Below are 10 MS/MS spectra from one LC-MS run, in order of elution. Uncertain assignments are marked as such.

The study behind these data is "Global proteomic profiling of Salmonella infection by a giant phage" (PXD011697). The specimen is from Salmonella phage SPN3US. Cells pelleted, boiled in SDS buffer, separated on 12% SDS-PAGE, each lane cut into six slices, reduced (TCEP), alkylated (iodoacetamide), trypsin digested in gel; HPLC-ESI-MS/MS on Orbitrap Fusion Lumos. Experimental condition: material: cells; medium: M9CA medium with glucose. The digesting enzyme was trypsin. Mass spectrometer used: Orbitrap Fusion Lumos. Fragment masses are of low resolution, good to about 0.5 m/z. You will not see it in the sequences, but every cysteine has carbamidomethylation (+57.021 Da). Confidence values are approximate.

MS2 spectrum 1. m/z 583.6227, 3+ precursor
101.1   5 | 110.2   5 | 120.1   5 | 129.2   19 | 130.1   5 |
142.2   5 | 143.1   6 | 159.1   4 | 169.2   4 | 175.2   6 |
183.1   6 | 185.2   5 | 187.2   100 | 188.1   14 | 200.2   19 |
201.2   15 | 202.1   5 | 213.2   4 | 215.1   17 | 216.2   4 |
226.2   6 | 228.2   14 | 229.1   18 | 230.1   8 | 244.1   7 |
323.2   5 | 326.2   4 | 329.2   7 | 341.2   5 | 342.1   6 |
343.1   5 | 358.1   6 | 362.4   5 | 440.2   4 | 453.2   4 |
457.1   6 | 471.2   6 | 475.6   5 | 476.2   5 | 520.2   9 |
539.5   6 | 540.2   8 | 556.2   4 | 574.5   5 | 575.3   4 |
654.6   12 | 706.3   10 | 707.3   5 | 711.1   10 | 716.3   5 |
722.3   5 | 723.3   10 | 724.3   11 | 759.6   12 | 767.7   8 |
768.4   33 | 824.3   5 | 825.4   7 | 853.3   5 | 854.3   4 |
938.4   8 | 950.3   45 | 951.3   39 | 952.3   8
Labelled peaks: y1 175.2, y4 520.2, y5 706.3, y6 853.3, y7 950.3, y8^2 540.2, y10^2 654.6, y11^2 711.1, y13^2 824.3, b2 215.1, b3 329.2, b5 556.2, y2-18 228.2, y2-17 229.1, y3-18 342.1, a2 187.2, imm F 120.1, imm W 159.1, y5 iso1 707.3
Hits: {"TINLNDKPFWCNAR": "99%"}

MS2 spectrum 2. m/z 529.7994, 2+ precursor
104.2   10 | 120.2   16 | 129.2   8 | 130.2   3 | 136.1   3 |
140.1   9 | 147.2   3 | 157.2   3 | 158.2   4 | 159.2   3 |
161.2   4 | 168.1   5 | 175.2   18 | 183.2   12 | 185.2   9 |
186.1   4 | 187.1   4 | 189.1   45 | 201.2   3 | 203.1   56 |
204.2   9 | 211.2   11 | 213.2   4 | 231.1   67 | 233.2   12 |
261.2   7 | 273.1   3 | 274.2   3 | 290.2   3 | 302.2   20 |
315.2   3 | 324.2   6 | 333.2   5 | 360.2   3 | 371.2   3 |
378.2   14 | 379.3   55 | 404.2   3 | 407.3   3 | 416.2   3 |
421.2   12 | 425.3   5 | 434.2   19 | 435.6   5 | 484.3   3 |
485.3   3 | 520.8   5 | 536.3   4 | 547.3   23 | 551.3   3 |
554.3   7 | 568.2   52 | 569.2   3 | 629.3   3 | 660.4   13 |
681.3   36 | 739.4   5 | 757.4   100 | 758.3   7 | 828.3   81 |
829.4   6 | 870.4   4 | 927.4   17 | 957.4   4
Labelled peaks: y1 147.2, y3 333.2, y4 434.2, y5 547.3, y6 660.4, y7 757.4, y7^2 379.3, y8 870.4, y9 927.4, b2 189.1, b3 302.2, y2-17 187.1, y3-18 315.2, y4-18 416.2, y7-18 739.4, a2 161.2, a4 371.2, a5 484.3, p-18^2 520.8, y7 iso1 758.3
Hits: {"MGLPLLTEGK": "99%"}

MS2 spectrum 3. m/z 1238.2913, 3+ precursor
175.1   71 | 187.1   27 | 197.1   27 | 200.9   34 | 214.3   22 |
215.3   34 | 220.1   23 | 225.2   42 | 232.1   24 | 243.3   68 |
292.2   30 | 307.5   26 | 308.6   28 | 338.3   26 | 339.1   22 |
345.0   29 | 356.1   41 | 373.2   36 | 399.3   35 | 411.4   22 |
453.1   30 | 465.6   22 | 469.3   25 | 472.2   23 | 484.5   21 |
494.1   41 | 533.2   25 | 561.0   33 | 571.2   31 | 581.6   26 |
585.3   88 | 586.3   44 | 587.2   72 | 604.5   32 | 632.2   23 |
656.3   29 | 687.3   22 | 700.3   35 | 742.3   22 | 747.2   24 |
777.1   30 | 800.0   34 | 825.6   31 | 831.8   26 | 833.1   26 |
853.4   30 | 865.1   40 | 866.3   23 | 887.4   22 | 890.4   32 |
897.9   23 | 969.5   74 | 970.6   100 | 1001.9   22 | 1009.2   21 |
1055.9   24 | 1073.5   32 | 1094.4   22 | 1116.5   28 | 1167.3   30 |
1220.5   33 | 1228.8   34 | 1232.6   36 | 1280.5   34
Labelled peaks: y1 175.1, y2 232.1, y3 345.0, y10 1116.5, b2 200.9, b12^2 484.5, p-18^3 1232.6
Hits: {"AEAAPAATGGGIPGMLPWPKVDFSKFGEVEEVELGR": "55%", "another sequence or form": "45%"}

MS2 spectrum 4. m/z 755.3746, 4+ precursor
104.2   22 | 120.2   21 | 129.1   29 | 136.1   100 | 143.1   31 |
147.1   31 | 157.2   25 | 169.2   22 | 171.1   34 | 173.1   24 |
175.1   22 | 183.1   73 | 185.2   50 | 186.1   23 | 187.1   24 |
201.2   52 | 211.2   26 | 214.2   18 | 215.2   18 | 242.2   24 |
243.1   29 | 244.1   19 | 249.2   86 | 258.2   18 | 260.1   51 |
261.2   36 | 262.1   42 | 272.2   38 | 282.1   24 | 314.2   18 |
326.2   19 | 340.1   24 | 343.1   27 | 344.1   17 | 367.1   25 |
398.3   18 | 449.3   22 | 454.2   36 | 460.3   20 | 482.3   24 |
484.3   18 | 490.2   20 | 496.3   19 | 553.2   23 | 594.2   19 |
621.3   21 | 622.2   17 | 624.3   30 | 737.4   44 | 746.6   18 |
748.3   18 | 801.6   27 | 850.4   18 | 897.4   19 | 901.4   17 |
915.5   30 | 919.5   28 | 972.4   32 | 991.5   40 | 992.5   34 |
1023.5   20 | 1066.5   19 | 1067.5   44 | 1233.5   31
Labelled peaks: y1 147.1, y3 367.1, y4 482.3, y5 553.2, y6 624.3, y7 737.4, y11 1023.5, b2 171.1, b3 242.2, b25^2 1233.5, y1-18 129.1, y2-17 187.1, a2 143.1, a3 214.2, a4 343.1, imm Y 136.1
Hits: {"VAAESAKPEYASYM[+15.9949]PIAISGAASLAADYGK": "90%"}

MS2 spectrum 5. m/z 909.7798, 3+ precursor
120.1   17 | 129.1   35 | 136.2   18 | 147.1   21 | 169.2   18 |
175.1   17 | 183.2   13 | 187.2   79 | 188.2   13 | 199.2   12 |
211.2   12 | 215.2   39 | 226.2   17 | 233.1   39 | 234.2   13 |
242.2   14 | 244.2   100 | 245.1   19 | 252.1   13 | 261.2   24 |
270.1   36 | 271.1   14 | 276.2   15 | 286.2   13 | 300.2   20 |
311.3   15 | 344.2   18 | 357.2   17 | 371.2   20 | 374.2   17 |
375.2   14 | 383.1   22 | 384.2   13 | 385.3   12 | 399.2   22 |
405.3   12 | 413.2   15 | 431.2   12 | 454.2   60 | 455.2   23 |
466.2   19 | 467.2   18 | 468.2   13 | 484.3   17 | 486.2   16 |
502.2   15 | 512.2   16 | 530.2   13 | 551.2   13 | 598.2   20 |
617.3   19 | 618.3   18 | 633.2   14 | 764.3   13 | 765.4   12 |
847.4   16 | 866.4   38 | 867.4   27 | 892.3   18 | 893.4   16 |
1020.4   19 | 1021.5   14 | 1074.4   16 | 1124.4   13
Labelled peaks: y1 147.1, y2 244.2, y3 357.2, y4 454.2, y5 617.3, y6 764.3, y7 892.3, y8 1020.4, b2 215.2, b3 344.2, b4 431.2, b5 530.2, y1-18 129.1, y2-18 226.2, b4-18 413.2, b5-18 512.2, a2 187.2, a5 502.2, imm F 120.1, imm Y 136.2, y4 iso1 455.2, y8 iso1 1021.5
Hits: {"TIESVEGPYGEEGM[+15.9949]IVQQFYPLPK": "99%"}

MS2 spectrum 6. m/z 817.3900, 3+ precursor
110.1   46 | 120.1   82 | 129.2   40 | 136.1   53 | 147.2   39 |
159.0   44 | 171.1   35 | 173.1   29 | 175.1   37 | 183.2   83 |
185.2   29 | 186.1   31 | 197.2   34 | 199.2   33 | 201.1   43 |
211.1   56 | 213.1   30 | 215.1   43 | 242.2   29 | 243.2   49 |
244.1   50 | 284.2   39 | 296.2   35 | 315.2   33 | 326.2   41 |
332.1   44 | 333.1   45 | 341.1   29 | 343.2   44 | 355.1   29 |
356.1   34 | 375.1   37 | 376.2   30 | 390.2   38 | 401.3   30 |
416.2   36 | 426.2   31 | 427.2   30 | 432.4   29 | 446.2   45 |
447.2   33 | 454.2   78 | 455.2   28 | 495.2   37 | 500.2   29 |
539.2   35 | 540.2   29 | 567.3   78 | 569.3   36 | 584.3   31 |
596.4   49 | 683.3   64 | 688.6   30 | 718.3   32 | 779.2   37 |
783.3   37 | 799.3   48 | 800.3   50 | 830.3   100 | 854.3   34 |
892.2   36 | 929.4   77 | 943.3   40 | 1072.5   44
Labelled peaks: y1 147.2, y3 332.1, y4 495.2, y5 596.4, y6 683.3, y7 830.3, y8 943.3, y9 1072.5, b2 186.1, b3 333.1, b4 446.2, b7 779.2, b5-17 500.2, imm F 120.1, imm Y 136.1
Hits: {"ANM[+15.9949]LAM[+15.9949]DIQGTSIEIFSTYNAK": "99%"}

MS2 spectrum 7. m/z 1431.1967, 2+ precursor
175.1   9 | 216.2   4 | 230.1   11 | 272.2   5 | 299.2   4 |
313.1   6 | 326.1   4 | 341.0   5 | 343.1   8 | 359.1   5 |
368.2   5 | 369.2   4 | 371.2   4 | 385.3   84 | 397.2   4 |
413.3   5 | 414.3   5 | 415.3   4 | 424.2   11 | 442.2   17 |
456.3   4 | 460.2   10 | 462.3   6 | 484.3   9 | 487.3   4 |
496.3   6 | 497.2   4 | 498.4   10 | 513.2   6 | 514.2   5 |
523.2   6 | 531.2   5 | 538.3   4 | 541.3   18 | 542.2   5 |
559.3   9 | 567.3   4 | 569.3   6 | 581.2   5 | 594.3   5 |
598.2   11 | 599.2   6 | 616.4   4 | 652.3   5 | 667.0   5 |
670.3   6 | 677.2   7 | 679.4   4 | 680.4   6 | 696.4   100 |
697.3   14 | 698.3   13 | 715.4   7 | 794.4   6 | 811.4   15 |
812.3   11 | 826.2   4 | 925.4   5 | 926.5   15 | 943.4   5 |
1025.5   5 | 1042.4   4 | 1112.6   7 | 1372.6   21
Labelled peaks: y1 175.1, y3 385.3, y4 498.4, y6 696.4, y7 811.4, y8 926.5, y10 1112.6, y12 1372.6, b3 359.1, b4 460.2, b5 559.3, b6 616.4, b7 715.4, b9 943.4, b10 1042.4, y3-17 368.2, y6-17 679.4, y7-17 794.4, b3-18 341.0, b4-18 442.2, b5-18 541.3, b6-18 598.2, b9-18 925.4, a5 531.2
Hits: {"EDNTVGVDIVQDGFPYSVDDPTIPLR": "99%"}

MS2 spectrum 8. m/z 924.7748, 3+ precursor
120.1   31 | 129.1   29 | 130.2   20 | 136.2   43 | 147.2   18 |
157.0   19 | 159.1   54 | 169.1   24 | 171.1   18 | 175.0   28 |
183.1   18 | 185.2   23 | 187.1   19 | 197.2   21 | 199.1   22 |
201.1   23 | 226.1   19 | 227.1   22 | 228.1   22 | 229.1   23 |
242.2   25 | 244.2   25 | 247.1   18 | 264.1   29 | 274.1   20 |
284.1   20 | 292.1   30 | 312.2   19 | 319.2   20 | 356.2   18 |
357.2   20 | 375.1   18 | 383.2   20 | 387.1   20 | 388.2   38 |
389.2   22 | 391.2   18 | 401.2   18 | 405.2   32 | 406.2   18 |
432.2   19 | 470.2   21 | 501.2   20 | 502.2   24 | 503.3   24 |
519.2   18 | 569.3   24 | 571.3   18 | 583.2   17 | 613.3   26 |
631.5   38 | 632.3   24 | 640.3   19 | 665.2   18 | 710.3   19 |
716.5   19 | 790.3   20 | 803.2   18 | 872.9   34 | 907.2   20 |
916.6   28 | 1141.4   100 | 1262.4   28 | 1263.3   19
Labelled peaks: y1 175.0, y3 319.2, y4 432.2, y5 503.3, y6 640.3, y7 803.2, y11^2 631.5, y20^3 790.3, b2 292.1, b3 405.2, b2-18 274.1, b3-18 387.1, b3-17 388.2, b4-17 501.2, a2 264.1, imm F 120.1, imm Y 136.2, imm W 159.1
Hits: {"QYLLQYNEGSEWPVDFYHALSGR": "90%"}

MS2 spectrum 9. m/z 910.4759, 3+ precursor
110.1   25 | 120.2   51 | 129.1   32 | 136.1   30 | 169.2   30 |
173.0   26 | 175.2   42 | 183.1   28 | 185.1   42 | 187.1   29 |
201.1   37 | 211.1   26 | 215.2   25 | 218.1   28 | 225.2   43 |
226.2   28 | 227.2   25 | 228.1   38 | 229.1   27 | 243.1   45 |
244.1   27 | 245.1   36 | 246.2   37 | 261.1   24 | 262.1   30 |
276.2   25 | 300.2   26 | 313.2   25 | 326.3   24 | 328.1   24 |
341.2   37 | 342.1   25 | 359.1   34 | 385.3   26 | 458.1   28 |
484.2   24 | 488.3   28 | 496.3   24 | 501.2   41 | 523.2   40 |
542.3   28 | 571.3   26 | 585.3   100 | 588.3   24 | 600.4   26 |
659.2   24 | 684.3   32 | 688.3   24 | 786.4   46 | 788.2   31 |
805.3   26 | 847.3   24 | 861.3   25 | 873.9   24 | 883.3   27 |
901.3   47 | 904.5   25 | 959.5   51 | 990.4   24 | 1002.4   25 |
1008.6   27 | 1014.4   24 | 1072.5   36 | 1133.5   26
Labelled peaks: y1 175.2, y2 262.1, y4 488.3, y5 585.3, y6 684.3, y8 959.5, y9 1072.5, b7 788.2, b8 901.3, b9 1014.4, b8-18 883.3, p-18^3 904.5, imm H 110.1, imm Y 136.1
Hits: {"YIHDGDSIILDAGSTVLQM[+15.9949]VPLLSR": "90%"}

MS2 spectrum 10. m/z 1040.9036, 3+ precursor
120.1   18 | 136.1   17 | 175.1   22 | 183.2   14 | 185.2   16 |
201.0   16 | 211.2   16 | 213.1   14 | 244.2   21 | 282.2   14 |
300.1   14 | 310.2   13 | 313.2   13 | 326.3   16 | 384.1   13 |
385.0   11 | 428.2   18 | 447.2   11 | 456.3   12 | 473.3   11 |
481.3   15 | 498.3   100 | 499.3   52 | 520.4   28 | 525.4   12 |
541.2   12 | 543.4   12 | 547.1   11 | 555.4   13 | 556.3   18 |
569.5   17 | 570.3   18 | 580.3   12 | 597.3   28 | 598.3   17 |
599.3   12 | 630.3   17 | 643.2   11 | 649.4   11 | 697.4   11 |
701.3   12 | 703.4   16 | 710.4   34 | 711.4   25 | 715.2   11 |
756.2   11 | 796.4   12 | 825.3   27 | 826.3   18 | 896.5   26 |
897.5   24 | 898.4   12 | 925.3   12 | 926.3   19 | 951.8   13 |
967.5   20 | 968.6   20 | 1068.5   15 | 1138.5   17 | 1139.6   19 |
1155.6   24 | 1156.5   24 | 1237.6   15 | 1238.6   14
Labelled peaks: y1 175.1, y4 498.3, y5 597.3, y6 710.4, y7 825.3, y8 896.5, y9 967.5, y11 1155.6, b6 649.4, b7 796.4, b9^2 520.4, b10 1138.5, b11 1237.6, b23-18^2 1139.6, a2 201.0, a3 300.1, y10 or b21-18^2 1068.5, imm F 120.1, b11 iso1 1238.6
Hits: {"LDVAHLFENVVLSVDGTGVSTAADLVPLLR": "98%"}